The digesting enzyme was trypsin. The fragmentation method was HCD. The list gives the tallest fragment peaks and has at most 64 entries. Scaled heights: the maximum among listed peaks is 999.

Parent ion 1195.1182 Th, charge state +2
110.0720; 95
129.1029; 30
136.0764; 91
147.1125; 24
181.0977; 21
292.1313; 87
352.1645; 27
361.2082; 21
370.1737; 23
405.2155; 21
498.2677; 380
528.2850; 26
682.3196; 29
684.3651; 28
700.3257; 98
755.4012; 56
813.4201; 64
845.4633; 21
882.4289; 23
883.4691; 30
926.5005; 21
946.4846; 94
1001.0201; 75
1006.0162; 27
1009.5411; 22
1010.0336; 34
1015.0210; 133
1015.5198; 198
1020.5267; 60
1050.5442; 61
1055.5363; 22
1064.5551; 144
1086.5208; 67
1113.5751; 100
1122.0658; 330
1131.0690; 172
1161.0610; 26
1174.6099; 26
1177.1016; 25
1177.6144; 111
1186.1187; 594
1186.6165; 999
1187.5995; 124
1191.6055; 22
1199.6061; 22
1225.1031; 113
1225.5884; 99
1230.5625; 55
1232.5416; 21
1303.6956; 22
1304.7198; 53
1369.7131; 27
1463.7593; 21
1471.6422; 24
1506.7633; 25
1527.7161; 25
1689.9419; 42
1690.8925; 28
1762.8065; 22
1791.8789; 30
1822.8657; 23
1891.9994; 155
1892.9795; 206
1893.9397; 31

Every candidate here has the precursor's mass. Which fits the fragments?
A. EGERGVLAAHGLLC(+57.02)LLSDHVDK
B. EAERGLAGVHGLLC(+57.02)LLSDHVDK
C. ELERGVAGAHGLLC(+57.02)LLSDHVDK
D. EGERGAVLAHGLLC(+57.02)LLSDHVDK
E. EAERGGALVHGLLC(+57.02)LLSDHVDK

C (ELERGVAGAHGLLC(+57.02)LLSDHVDK). b and y ions matched to peaks: 21 for A, 21 for B, 25 for C, 22 for D and 21 for E.

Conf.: 0.99
Peak annotations: {"precursor-NH3++": 1186.6165, "precursor-H2O++": 1186.1187, "y4": 498.2677, "b21++": 1122.0658, "b19++ isotope": 1015.5198, "b18": 1891.9994, "b20++": 1064.5551, "b19++": 1015.0210, "y6": 700.3257, "H immonium": 110.0720, "b18++": 946.4846, "y19-NH3++": 1001.0201, "y9": 1086.5208, "y7": 813.4201, "b10": 1020.5267, "b7": 755.4012, "b16": 1689.9419, "y1-H2O": 129.1029, "b9": 883.4691, "y6-H2O": 682.3196, "b6": 684.3651, "b19-H2O++": 1006.0162, "int DHV": 352.1645, "y12": 1369.7131, "b4": 528.2850, "y13": 1506.7633, "y1": 147.1125, "y19++": 1009.5411, "b13": 1303.6956, "b20-H2O++": 1055.5363, "y10": 1199.6061, "b14": 1463.7593, "y8": 926.5005, "b16++": 845.4633, "y3": 361.2082}